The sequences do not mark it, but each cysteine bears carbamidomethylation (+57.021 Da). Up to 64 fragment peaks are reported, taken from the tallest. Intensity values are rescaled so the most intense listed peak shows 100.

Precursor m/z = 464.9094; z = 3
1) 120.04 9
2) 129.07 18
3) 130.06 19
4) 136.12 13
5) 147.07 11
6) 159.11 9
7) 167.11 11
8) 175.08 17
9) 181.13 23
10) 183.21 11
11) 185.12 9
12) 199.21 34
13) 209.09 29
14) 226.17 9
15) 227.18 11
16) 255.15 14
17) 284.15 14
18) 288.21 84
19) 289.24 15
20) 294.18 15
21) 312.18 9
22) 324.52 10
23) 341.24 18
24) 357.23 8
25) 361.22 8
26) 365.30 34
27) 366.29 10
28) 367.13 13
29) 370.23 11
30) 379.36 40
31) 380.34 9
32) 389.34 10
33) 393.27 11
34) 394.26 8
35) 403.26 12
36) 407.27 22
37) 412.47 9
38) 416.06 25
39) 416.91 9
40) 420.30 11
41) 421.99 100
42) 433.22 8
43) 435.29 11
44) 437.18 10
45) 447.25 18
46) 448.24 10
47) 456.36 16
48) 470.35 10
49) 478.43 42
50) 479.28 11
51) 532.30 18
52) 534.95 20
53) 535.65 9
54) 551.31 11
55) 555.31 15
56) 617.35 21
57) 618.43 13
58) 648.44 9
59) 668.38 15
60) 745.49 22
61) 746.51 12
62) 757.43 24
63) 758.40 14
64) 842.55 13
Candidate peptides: {"EPLIIS(ph)KEDIR": "50%", "EPLILS(ph)KEDIR": "50%"}
The I/L forms fit the peaks equally well.
Observed mass: 1391.706 Da
Fragment assignments (top candidate): 175.08 (y1), 199.21 (a2), 209.09 (b2-H2O), 227.18 (b2), 288.21 (y2), 312.18 (a3), 365.30 (y6-H3PO4²⁺), 367.13 (b6²⁺), 403.26 (y3), 421.99 (y10³⁺ or y7-H3PO4²⁺), 435.29 (b4-H2O), 478.43 (y8-H3PO4²⁺), 532.30 (y4)

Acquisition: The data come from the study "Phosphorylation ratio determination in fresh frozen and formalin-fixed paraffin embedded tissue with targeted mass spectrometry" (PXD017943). This one is from Homo sapiens. Conditions of this sample: material: fresh frozen brain tissue; clinical group: normal brain. MS used: Orbitrap Fusion Lumos. MS2 resolution: low (0.5 m/z tolerance).